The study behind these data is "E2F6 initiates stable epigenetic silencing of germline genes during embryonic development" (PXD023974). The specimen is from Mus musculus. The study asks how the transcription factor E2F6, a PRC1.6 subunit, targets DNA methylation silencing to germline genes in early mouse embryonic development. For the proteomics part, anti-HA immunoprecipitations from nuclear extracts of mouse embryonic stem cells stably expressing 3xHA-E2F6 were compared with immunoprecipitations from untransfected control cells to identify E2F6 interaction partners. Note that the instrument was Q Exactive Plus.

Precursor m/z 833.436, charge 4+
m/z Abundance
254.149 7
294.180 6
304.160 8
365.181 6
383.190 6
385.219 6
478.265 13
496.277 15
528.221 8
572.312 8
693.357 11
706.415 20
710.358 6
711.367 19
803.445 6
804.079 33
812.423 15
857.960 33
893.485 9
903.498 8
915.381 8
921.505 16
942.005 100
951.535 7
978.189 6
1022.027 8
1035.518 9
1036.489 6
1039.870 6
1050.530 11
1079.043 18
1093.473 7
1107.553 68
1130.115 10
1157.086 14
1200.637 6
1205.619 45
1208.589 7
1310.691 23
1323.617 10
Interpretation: no confident match